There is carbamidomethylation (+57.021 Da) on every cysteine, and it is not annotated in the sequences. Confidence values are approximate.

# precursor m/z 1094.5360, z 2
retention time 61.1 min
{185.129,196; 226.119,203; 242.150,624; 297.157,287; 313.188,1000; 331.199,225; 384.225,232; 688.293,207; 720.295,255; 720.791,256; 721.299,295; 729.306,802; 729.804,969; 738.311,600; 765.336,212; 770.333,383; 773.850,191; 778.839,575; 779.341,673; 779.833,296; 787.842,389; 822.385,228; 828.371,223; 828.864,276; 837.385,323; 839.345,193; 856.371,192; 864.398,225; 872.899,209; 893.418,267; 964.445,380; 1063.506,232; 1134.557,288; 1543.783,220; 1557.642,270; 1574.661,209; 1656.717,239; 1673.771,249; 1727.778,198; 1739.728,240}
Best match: QQNSHGGFSSTQDTVVALQAL
Reliability: highly likely
Calculated monoisotopic mass: 2187.0556 Da
Error: +0.8 ppm
Explained intensity: 67%
Cleavages seen: 6 of 20
Species: Mus musculus
Peptide ends: one end was not made by the enzyme
Residues the ladder does not order: Q1-F8, S9-T14, Q19-L21
Identified fragments:
{185.129,196 [y2-H2O]; 226.119,203 [?]; 242.150,624 [int LQ]; 297.157,287 [?]; 313.188,1000 [y3-H2O]; 331.199,225 [y3]; 384.225,232 [int ALQA]; 688.293,207 [?]; 720.295,255 [?]; 720.791,256 [?]; 721.299,295 [?]; 729.306,802 [b14-H2O^2]; 729.804,969 [b14-NH3^2]; 738.311,600 [b14^2]; 765.336,212 [?]; 770.333,383 [?]; 773.850,191 [?]; 778.839,575 [b15-H2O^2]; 779.341,673 [b15-NH3^2]; 779.833,296 [?]; 787.842,389 [b15^2]; 822.385,228 [?]; 828.371,223 [b16-H2O^2]; 828.864,276 [b16-NH3^2]; 837.385,323 [b16^2]; 839.345,193 [b8-NH3]; 856.371,192 [b8]; 864.398,225 [b17-NH3^2]; 872.899,209 [b17^2]; 893.418,267 [?]; 964.445,380 [?]; 1063.506,232 [?]; 1134.557,288 [?]; 1543.783,220 [?]; 1557.642,270 [b15-NH3]; 1574.661,209 [b15]; 1656.717,239 [b16-NH3]; 1673.771,249 [b16]; 1727.778,198 [b17-NH3]; 1739.728,240 [?]}

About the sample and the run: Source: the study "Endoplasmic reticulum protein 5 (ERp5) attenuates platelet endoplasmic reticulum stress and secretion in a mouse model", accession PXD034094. The sample derives from Mus musculus. Sample details: genotype: wild type; material: platelet releasate; treatment: thrombin 0.5 U/ml; time: 5 min; sex: male. Digested with trypsin. The instrument was Q Exactive HF, and the fragmentation method was HCD.